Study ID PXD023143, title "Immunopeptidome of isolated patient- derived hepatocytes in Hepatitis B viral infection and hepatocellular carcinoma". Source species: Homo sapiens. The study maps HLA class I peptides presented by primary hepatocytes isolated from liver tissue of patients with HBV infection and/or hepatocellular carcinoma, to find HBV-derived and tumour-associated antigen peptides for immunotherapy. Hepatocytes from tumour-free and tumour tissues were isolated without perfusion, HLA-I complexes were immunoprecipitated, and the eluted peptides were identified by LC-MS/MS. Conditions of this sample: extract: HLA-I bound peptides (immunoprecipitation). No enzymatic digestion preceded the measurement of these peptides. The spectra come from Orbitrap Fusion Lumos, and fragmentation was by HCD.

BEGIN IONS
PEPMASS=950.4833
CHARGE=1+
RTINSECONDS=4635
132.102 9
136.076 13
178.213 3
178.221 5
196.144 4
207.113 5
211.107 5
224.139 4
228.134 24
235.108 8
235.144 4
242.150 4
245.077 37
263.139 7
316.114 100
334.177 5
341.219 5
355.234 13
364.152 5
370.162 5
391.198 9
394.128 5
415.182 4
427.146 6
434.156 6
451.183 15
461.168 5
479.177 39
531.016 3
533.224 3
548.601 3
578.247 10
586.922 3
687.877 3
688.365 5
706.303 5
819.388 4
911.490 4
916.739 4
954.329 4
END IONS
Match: DEAYVQIL
Posterior probability: 99%
PTMs: none | Molecular formula: C43H67N9O15 | Explained intensity: 80% | Precursor neutral mass: 949.476 Da | Order not fixed by the main ion series: D1-E2
Marked peaks: 316.11 b3+ | 479.18 b4+ | 245.08 b2+ | 228.13 internal VQ | 451.18 a4+ | 355.23 y3-H2O+ | 136.08 Y immonium | 578.25 b5+ | 391.20 internal YVQ | 132.10 y1+ | 235.11 internal AY | 263.14 internal YV | 207.11 internal AY-CO | 341.22 internal VQI | 706.30 b6+ | 364.15 internal EAY | 334.18 internal AYV | 461.17 b4-H2O+ | 242.15 internal QI | 819.39 b7+ | 235.14 internal YV-CO